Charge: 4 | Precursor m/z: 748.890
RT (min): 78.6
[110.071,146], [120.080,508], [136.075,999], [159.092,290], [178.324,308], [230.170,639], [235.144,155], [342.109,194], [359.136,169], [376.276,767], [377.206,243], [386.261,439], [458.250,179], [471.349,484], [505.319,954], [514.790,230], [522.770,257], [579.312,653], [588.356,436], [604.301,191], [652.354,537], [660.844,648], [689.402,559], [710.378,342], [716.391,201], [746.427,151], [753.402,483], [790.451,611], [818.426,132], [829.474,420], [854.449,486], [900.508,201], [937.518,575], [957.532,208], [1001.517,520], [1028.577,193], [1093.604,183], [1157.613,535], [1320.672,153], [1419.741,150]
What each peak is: y1 +K[+229.1629] (376.276), y2 +E (505.319), y3 +M[+15.9949] (652.354), y4 +T (753.402), y4^2+ (377.206), y5 +T (854.449), y6 +F (1001.517), b2 +IK[+229.1629] (471.349), b5 +WGD (829.474), b6 +A (900.508), b7 +G (957.532), b8 +A (1028.577), b8^2+ (514.790), b9 +E (1157.613), b9^2+ (579.312), b10 +Y (1320.672), b10^2+ (660.844), b11 +V (1419.741), b11^2+ (710.378), y3-CH4SO (588.356), y4-CH4SO (689.402), y5-CH4SO (790.451), y6-CH4SO (937.518), y8-CH4SO (1093.604), internal WGD (359.136), internal K[+229.1629]WGD (716.391), F immonium (120.080), Y immonium (136.075), W immonium (159.092), tag ion (230.170)
Leading candidate: IK[+229.1629]WGDAGAEYVVESTGVFTTM[+15.9949]EK[+229.1629]
Probability correct: 95%
Could also be: n/a
Modified residues: a TMT 6/10/11-plex tag on K2, oxidation on M21 and a TMT 6/10/11-plex tag on K23 | Chemical formula: C129[13C]8H212N28[15N]2O42S | Share of listed intensity explained: 86% | Bond coverage: 14 of 22 | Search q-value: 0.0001 | Protein match: Glyceraldehyde-3-phosphate dehydrogenase (GAPDH, P04406) | Protein's organism: Homo sapiens | Neutral mass: 2991.531 Da | Residues whose order the peaks leave open: I1-K2, W3-D5, V12-V17

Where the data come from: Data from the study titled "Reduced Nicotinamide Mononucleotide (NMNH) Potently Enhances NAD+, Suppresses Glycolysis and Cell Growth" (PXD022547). The specimen is from Homo sapiens. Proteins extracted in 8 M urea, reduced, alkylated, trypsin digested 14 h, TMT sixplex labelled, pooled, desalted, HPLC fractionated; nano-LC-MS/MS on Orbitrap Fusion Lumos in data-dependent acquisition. Experimental condition: material: cultured cells. Proteolysis: trypsin. Acquisition details: instrument Orbitrap Fusion Lumos, fragmentation HCD.